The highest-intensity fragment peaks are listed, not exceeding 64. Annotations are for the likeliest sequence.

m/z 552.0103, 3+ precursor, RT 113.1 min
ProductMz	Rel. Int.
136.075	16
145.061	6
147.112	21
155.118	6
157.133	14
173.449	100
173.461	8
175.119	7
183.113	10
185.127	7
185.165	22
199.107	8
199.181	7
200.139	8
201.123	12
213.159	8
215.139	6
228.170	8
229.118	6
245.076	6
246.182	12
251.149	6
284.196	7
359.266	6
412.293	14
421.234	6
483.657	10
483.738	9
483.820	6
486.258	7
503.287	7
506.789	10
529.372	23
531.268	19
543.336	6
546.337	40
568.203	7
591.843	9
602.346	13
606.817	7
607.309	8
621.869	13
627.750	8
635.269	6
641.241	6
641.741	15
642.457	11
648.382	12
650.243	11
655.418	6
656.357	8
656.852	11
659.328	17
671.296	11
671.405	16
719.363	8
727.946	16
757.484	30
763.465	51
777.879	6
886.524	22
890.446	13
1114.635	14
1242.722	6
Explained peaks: 763.465: y14^2 | 546.337: p-17^3 | 757.484: y7 | 529.372: y5 | 185.165: int. IV-28 | 886.524: y8 | 147.112: y1 | 727.946: y13^2 | 671.405: y12^2 | 412.293: b4 | 157.133: int. AI-28 | 1114.635: y10 | 621.869: y11^2 | 201.123: int. DL-28 | 246.182: y2 | 648.382: b12^2 | 642.457: y6 | 506.789: b9^2 | 183.113: b2-17 | 591.843: b11^2 | 228.170: y2-18 | 200.139: b2 | 213.159: int. IV | 185.127: int. AI | 284.196: int. AIV | 486.258: int. KDLE | 359.266: y3 | 1242.722: y11 | 655.418: b6 | 229.118: int. DL | 245.076: int. ED
Top hit: KAIVKDLEDLGLLVK (very high)
PTMs: none; Calculated monoisotopic mass: 1653.0077 Da; Mass error: +0.9 ppm; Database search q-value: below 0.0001; Protein: Valine--tRNA ligase (valS, C0D147); Taxon: [Clostridium] asparagiforme; Measured neutral mass: 1653.009 Da; Order taken from the database: none

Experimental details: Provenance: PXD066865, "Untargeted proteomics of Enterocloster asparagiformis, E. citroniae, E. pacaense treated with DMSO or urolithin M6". Sample details: material: cell lysate; treatment: vehicle (DMSO); time: 4 h. Protease for the digest: trypsin. The data come from Orbitrap Fusion.